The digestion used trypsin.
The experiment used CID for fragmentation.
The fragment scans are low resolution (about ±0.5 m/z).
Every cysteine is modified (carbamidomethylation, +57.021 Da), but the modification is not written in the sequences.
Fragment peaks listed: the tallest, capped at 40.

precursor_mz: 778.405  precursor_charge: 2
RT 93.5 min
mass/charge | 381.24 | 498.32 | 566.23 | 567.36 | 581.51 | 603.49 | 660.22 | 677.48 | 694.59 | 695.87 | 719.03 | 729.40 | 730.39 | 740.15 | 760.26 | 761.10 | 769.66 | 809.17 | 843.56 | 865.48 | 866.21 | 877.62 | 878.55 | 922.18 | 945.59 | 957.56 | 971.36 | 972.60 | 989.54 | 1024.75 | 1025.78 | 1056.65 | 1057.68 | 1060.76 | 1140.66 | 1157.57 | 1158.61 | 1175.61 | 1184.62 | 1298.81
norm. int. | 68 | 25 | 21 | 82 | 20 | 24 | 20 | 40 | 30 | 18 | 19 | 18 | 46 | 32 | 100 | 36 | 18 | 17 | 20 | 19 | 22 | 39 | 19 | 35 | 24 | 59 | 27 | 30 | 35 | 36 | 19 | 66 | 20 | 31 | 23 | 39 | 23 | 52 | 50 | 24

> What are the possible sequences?
1. GTVNGAVNLYWPEK[Label:13C(6)15N(2)] (0.99)

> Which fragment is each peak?
381.24 (y3), 567.36 (y4), 730.39 (y5), 769.66 (prec-H2O++), 843.56 (y6), 957.56 (y7), 972.60 (b10-NH3), 989.54 (b10), 1056.65 (y8), 1057.68 (y8 isotope), 1157.57 (b11-H2O), 1175.61 (b11), 1184.62 (y10), 1298.81 (y11)